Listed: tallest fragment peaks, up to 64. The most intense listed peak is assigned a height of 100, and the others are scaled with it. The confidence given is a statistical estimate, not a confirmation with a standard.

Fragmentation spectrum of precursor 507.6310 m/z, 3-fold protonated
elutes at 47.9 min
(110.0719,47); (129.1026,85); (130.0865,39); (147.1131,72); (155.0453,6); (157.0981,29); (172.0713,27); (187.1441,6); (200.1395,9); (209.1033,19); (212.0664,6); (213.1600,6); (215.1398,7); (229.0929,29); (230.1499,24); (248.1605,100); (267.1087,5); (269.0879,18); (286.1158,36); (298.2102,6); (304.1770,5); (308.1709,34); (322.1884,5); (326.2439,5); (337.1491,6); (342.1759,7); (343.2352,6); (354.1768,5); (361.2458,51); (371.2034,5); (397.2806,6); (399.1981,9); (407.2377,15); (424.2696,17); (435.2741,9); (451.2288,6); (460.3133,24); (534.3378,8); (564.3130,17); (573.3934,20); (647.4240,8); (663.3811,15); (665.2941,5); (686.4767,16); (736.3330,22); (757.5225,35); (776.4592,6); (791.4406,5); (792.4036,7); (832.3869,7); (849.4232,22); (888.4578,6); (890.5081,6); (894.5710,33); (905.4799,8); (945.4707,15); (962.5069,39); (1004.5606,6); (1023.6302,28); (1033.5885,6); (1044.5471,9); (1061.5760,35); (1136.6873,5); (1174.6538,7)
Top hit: VGNNLEHALLVLTK - confident, 99%
Theoretical neutral mass: 1519.8722 Da; Share of listed intensity explained: 71%; Backbone bonds with an ion: 11 of 13; Measured neutral mass: 1519.871 Da; Termini: one end was not made by the enzyme
What each peak is:
110.0719	imm. H
129.1026	a2
130.0865	y1-17
147.1131	y1
157.0981	b2
172.0713	int(GN)
187.1441	int(LT-28)
209.1033	int(HA)
213.1600	int(LV)
215.1398	int(LT)
229.0929	int(NN)
230.1499	y2-18
248.1605	y2
267.1087	int(EH)
286.1158	int(GNN)
298.2102	int(ALL)
322.1884	int(HAL)
326.2439	int(LLV)
342.1759	int(NNL)
343.2352	y3-18
361.2458	y3
397.2806	int(ALLV)
399.1981	int(GNNL)
435.2741	int(HALL)
451.2288	int(LEHA)
460.3133	y4
573.3934	y5
686.4767	y6
757.5225	y7
894.5710	y8
1023.6302	y9
1044.5471	b10-17
1061.5760	b10
1136.6873	y10

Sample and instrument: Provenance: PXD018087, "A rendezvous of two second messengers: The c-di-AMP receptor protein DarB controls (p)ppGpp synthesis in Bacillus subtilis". The biological material was derived from Bacillus subtilis subsp. subtilis str. 168. The sample: strain: 168; material: affinity pull-down eluate; extract: SDS-PAGE gel band, in-gel trypsin digest. Digest: trypsin. For these spectra the fragmentation method was HCD.